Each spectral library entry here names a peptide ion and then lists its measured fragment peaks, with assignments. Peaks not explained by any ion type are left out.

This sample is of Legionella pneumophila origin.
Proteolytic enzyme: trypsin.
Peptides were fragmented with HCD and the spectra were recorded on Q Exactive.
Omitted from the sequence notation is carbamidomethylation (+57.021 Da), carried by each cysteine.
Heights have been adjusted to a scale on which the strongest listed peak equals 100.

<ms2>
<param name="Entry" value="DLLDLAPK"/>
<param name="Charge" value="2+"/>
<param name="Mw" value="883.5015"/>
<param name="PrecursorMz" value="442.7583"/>
<data>
  <Peak mz="129.103" intensity="16" annotation="y1-H2O"/>
  <Peak mz="130.086" intensity="5" annotation="y1-NH3"/>
  <Peak mz="147.113" intensity="9" annotation="y1"/>
  <Peak mz="201.124" intensity="100" annotation="a2"/>
  <Peak mz="226.155" intensity="7" annotation="y2-H2O"/>
  <Peak mz="227.175" intensity="2" annotation="LL internal"/>
  <Peak mz="229.118" intensity="23" annotation="b2"/>
  <Peak mz="244.166" intensity="49" annotation="y2"/>
  <Peak mz="315.202" intensity="7" annotation="y3"/>
  <Peak mz="342.202" intensity="7" annotation="b3"/>
  <Peak mz="428.287" intensity="12" annotation="y4"/>
  <Peak mz="543.314" intensity="16" annotation="y5"/>
  <Peak mz="656.398" intensity="33" annotation="y6"/>
</data>
</ms2>
Conf.: confident